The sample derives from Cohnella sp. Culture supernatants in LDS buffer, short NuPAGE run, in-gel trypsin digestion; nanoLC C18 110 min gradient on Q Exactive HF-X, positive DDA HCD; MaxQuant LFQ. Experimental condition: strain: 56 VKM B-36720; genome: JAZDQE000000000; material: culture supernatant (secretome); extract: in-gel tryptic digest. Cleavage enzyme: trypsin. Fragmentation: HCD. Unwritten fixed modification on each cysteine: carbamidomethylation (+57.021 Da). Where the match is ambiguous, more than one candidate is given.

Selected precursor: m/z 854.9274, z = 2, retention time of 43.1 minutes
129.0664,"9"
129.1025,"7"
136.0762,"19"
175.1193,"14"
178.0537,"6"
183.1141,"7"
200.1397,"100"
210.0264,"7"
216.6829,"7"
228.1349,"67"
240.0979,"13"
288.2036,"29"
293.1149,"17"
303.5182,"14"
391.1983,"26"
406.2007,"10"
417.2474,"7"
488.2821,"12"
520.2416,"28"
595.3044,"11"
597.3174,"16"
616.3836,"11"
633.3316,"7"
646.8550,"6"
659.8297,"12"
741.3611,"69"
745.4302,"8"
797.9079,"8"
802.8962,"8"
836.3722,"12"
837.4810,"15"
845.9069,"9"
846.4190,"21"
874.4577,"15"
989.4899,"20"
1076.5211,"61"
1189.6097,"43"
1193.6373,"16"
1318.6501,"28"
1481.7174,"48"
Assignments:
ion	m/z
y1 +R	175.1193
y2 +I	288.2036
y3 +E	417.2474
y4 +A	488.2821
y5 +K	616.3836
y6 +E	745.4302
y7 +E	874.4577
y8 +D	989.4899
y9 +S	1076.5211
y10 +L	1189.6097
y10++	595.3044
y11 +E	1318.6501
y11++	659.8297
y12 +Y	1481.7174
y12++	741.3611
y13++ +I	797.9079
b2 +NI	228.1349
b3 +Y	391.1983
b4 +E	520.2416
b5 +L	633.3316
a2	200.1397
precursor-NH3++	846.4190
internal YE	293.1149
internal IYE	406.2007
Imm-Y	136.0762
Candidate sequences:
- NIYELSDEEKAEIR, 99%
Modified residues: none
Explained intensity: 82%
Bonds covered: 13 of 13
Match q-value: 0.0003
Order taken from the database: none